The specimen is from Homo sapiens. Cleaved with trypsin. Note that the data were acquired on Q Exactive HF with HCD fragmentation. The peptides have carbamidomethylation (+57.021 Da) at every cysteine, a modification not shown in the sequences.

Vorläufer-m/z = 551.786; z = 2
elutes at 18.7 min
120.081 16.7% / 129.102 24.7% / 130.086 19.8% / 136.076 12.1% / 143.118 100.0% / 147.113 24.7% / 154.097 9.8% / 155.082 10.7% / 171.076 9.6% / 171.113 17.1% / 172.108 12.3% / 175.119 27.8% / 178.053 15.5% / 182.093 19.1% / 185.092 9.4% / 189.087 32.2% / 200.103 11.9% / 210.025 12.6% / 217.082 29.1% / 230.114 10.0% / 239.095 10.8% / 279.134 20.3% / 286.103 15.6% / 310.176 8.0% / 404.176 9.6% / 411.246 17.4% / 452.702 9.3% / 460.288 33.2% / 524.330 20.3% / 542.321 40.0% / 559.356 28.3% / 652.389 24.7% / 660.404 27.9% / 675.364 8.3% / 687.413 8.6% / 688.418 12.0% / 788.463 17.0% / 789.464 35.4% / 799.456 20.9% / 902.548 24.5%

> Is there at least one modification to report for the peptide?
No, there is none to report.

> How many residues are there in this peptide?
A total of 9 residues.

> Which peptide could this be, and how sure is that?
  DSTFQLHVR (99%)

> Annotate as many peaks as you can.
120.081 -> immonium F, 175.119 -> y1, 286.103 -> b3-H2O, 411.246 -> y3, 524.330 -> y4, 652.389 -> y5, 799.456 -> y6

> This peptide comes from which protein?
Zona pellucida sperm-binding protein 1 (ZP1, P60852), residues 367 to 375.

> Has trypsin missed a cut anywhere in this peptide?
No missed sites.

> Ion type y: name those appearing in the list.
y1, y3, y4, y5 and y6.

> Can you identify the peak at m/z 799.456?
Ion: y6. m/z: 799.456. Corresponds to the last 6 residues (FQLHVR), charge 1+.